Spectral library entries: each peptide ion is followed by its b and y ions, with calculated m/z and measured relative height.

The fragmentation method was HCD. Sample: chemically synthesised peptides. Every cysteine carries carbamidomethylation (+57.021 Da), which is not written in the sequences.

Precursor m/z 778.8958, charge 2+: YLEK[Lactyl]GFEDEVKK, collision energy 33
[147.113,41] (y1+)
[275.208,24] (y2+)
[277.155,38] (b2+)
[374.276,9] (y3+)
[406.197,13] (b3+)
[503.319,13] (y4+)
[576.301,18] (y9++)
[606.313,6] (b4+)
[618.346,12] (y5+)
[640.822,5] (y10++)
[697.364,10] (y11++)
[747.388,13] (y6+)
[894.457,18] (y7+)
[951.478,100] (y8+)
[1151.594,47] (y9+)
[1280.637,56] (y10+)
[1393.721,4] (y11+)

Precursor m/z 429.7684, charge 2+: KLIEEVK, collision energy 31
[147.113,62] (y1+)
[242.186,10] (b2+)
[246.181,72] (y2+)
[309.179,1] (y5++)
[355.270,4] (b3+)
[375.224,10] (y3+)
[484.313,6] (b4+)
[504.266,25] (y4+)
[613.356,13] (b5+)
[617.350,100] (y5+)
[712.424,17] (b6+)
[730.435,88] (y6+)

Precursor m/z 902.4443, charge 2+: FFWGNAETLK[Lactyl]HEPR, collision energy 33
[175.119,100] (y1+)
[272.172,79] (y2+)
[295.144,19] (b2+)
[401.214,7] (y3+)
[538.273,25] (y4+)
[633.826,9] (y10++)
[662.336,18] (y11++)
[738.389,19] (y5+)
[755.376,18] (y12++)
[828.910,8] (y13++)
[851.473,17] (y6+)
[952.521,34] (y7+)
[1081.564,33] (y8+)
[1152.601,32] (y9+)
[1266.615,14] (b10+)
[1266.644,14] (y10+)
[1323.665,62] (y11+)
[1509.745,19] (y12+)

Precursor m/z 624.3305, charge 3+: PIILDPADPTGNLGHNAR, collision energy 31
[175.119,25] (y1+)
[211.144,100] (b2+)
[246.156,4] (y2+)
[249.133,2] (y4++)
[277.643,5] (y5++)
[324.228,46] (b3+)
[360.199,7] (y3+)
[419.718,2] (y8++)
[437.312,6] (b4+)
[470.241,2] (y9++)
[497.258,9] (y4+)
[518.768,55] (y10++)
[552.339,31] (b5+)
[554.279,31] (y5+)
[576.281,10] (y11++)
[611.800,3] (y12++)
[660.326,78] (y13++)
[667.363,11] (y6+)
[717.840,10] (y14++)
[720.429,4] (b7+)
[756.396,1] (b15++)
[774.382,6] (y15++)
[781.406,10] (y7+)
[830.924,5] (y16++)
[835.456,13] (b8+)
[838.428,18] (y8+)
[887.466,1] (y17++)
[932.509,1] (b9+)
[939.476,9] (y9+)
[1036.528,68] (y10+)
[1090.578,2] (b11+)
[1151.555,12] (y11+)
[1204.621,1] (b12+)
[1222.592,3] (y12+)
[1319.645,4] (y13+)
[1374.726,1] (b14+)
[1434.672,1] (y14+)

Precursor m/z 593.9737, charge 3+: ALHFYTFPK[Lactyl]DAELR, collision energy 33
[175.119,17] (y1+)
[185.128,2] (b2+)
[288.203,31] (y2+)
[322.187,29] (b3+)
[402.217,2] (y6++)
[417.246,7] (y3+)
[450.743,86] (y7++)
[469.256,19] (b4+)
[488.283,34] (y4+)
[524.277,2] (y8++)
[603.310,71] (y5+)
[632.319,14] (b5+)
[733.367,24] (b6+)
[803.426,43] (y6+)
[880.435,13] (b7+)
[900.479,100] (y7+)
[1047.547,2] (y8+)

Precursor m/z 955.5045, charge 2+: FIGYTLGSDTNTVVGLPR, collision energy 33
[175.119,8] (y1+)
[261.160,25] (b2+)
[272.172,23] (y2+)
[318.181,29] (b3+)
[385.256,3] (y3+)
[442.277,25] (y4+)
[481.245,2] (b4+)
[536.293,2] (y10++)
[541.346,15] (y5+)
[582.292,2] (b5+)
[640.414,6] (y6+)
[741.462,6] (y7+)
[855.505,6] (y8+)
[956.552,28] (y9+)
[1071.579,19] (y10+)
[1158.611,20] (y11+)
[1215.633,100] (y12+)
[1328.717,36] (y13+)
[1429.765,39] (y14+)
[1592.828,2] (y15+)
[1649.849,19] (y16+)

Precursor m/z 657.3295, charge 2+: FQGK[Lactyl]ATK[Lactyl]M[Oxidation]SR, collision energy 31
[175.119,9] (y1+)
[262.151,7] (y2+)
[276.134,64] (b2+)
[333.156,11] (b3+)
[409.186,24] (y3+)
[491.255,5] (y7++)
[519.766,2] (y8++)
[533.272,4] (b4+)
[583.795,1] (y9++)
[604.309,2] (b5+)
[609.302,21] (y4+)
[705.357,1] (b6+)
[710.350,28] (y5+)
[781.387,65] (y6+)
[981.503,7] (y7+)
[1038.525,100] (y8+)
[1166.583,1] (y9+)

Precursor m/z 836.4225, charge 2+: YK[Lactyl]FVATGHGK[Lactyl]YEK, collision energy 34
[147.113,5] (y1+)
[276.155,5] (y2+)
[364.187,100] (b2+)
[417.211,1] (y6++)
[439.219,9] (y3+)
[445.722,1] (y7++)
[511.255,48] (b3+)
[531.764,4] (y9++)
[581.299,2] (y10++)
[610.324,5] (b4+)
[617.317,1] (b10++)
[639.335,6] (y4+)
[654.833,6] (y11++)
[681.361,2] (b5+)
[696.356,28] (y5+)
[754.891,5] (y12++)
[833.415,17] (y6+)
[890.437,28] (y7+)
[976.489,1] (b8+)
[991.484,38] (y8+)
[1033.510,11] (b9+)
[1062.521,66] (y9+)
[1161.590,41] (y10+)
[1233.626,4] (b10+)
[1308.658,73] (y11+)
[1396.690,2] (b11+)
[1508.774,2] (y12+)
[1525.732,2] (b12+)

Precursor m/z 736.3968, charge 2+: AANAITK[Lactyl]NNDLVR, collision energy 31
[143.081,12] (b2+)
[175.119,18] (y1+)
[257.124,49] (b3+)
[274.187,6] (y2+)
[328.162,59] (b4+)
[387.271,10] (y3+)
[441.246,6] (b5+)
[465.754,1] (y7++)
[502.298,3] (y4+)
[516.278,6] (y8++)
[542.293,3] (b6+)
[572.820,1] (y9++)
[608.338,1] (y10++)
[616.341,5] (y5+)
[649.341,1] (b12++)
[730.384,26] (y6+)
[742.409,1] (b7+)
[856.452,1] (b8+)
[930.500,27] (y7+)
[970.495,1] (b9+)
[1031.548,100] (y8+)
[1085.522,1] (b10+)
[1144.632,35] (y9+)
[1215.669,10] (y10+)
[1329.712,2] (y11+)
[1400.749,1] (y12+)

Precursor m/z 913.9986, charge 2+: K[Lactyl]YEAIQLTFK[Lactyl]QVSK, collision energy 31
[147.113,100] (y1+)
[234.145,33] (y2+)
[333.213,24] (y3+)
[364.187,82] (b2+)
[461.272,60] (y4+)
[493.229,87] (b3+)
[510.274,14] (b8++)
[564.266,50] (b4+)
[661.388,24] (y5+)
[732.409,4] (y12++)
[805.409,6] (b6+)
[808.456,19] (y6+)
[909.504,66] (y7+)
[918.493,20] (b7+)
[1019.541,8] (b8+)
[1022.588,35] (y8+)
[1150.647,26] (y9+)
[1166.609,5] (b9+)
[1263.731,32] (y10+)
[1334.768,21] (y11+)
[1366.725,3] (b10+)
[1463.810,30] (y12+)
[1626.874,5] (y13+)